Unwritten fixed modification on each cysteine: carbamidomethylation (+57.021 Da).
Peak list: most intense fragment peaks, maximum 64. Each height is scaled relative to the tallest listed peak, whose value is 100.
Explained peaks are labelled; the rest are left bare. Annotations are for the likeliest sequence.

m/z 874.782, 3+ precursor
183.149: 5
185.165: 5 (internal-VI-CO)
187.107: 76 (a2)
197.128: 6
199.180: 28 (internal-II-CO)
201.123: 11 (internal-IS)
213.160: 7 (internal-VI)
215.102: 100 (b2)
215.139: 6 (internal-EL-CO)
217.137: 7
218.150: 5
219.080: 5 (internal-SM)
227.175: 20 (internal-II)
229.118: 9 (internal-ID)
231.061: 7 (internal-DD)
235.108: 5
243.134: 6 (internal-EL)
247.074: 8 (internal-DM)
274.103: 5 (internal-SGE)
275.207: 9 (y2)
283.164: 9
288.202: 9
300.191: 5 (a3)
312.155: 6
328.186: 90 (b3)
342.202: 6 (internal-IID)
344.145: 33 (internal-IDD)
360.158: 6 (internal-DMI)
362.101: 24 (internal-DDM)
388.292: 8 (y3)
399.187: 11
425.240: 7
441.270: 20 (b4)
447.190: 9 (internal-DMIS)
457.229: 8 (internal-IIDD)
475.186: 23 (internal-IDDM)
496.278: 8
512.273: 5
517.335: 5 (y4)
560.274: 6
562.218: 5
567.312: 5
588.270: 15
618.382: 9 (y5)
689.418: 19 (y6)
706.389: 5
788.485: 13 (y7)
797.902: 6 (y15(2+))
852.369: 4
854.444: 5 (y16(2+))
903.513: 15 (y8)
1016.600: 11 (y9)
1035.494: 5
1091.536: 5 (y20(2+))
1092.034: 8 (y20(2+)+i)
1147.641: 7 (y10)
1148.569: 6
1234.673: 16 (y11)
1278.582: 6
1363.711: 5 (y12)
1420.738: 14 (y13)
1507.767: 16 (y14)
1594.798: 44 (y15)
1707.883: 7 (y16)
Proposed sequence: DVIIIDDMISSGESMIDVATELKK
Posterior probability: 0.99
Modifications: none | Chemical formula: C112H192N26O41S2 | Monoisotopic mass: 2621.3180 Da | Intensity explained: 84% | Backbone bonds with an ion: 18 of 23 | Protein: ribose-phosphate diphosphokinase (prs, C7G8B8) | Observed mass: 2621.324 Da | Stretches of unproven order: D1-V2, I5-M8

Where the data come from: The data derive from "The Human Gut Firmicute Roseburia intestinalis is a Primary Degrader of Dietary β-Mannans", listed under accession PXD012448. This sample is of Roseburia intestinalis L1-82 origin. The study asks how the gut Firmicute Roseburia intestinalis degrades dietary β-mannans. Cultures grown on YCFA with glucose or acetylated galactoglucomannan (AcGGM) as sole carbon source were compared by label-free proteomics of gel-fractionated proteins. Sample conditions: strain: L1-82; genome: PRJNA30005; medium: YCFA with 0.5% glucose; time: mid-exponential phase. enzyme=trypsin. Fragmentation: HCD; instrument: Q Exactive.